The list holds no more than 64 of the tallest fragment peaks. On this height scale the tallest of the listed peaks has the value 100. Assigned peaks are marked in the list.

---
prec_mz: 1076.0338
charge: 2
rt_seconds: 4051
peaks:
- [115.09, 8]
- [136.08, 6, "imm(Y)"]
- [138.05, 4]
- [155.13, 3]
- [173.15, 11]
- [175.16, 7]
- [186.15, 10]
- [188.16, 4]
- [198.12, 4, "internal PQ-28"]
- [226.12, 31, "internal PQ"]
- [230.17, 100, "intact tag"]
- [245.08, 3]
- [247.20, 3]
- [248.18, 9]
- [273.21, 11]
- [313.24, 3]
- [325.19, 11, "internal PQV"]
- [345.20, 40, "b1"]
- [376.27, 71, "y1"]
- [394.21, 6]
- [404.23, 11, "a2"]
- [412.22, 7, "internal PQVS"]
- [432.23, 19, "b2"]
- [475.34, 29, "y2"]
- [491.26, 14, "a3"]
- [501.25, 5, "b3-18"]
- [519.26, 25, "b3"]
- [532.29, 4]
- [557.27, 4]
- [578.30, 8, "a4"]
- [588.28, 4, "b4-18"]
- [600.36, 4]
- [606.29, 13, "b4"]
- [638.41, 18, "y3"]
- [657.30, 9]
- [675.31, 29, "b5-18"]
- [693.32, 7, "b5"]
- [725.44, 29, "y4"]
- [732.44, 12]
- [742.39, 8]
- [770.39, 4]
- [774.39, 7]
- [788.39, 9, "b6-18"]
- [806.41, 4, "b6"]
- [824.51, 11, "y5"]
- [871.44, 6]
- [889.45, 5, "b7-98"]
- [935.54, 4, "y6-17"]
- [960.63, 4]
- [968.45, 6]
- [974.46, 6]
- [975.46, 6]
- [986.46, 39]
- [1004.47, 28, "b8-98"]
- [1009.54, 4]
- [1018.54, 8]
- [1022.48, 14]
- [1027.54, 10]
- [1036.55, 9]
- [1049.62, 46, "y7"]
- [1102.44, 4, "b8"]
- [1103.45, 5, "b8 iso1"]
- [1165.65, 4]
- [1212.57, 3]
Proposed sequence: (+229.16)-DSSSSLT(+79.97)DPQVSYVK(+229.16), probability 98%
Elemental formula: C84[13C]8H150N19[15N]2O35P | Species: Homo sapiens | Precursor neutral mass: 2150.053 Da | Residues the ladder does not order: T7-D8, P9-Q10

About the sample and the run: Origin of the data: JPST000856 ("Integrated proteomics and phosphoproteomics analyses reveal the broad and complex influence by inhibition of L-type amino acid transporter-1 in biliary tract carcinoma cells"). This sample is of Homo sapiens origin. Sample details: strain: HuCCT1; material: biliary tract cancer cells; extract: IMAC phosphopeptide enrichment. For digestion, trypsin was used. MS instrument: Q Exactive.